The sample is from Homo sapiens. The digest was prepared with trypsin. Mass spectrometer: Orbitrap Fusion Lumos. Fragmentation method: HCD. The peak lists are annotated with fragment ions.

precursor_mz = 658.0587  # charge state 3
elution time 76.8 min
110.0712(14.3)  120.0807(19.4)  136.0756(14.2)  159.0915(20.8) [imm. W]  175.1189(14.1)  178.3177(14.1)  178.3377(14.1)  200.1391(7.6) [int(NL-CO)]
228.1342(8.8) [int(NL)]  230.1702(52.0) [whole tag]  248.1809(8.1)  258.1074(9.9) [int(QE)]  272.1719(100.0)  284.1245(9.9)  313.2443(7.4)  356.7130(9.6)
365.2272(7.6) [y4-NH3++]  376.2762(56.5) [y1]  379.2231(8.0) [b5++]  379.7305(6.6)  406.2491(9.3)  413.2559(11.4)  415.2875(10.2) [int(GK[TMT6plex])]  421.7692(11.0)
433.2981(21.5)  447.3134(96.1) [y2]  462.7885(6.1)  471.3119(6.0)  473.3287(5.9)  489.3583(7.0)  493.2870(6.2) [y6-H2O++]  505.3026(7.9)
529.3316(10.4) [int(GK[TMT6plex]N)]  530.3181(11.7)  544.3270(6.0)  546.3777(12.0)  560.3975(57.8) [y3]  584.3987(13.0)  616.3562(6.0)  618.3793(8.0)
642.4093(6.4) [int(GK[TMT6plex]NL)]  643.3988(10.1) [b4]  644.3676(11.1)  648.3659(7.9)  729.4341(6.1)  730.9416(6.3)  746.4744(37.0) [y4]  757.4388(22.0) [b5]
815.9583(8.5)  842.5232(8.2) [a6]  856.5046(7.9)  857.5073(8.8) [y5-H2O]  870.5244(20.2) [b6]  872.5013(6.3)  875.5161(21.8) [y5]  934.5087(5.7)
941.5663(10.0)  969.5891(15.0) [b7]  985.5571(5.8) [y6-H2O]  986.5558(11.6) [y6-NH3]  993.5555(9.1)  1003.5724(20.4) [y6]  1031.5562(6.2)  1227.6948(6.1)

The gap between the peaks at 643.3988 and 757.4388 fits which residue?
The spacing comes out at 114.0400. That corresponds to asparagine (N), residue mass 114.0429.

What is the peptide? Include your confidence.
LDGK[TMT6plex]NLVQEWLAK[TMT6plex] (0.99)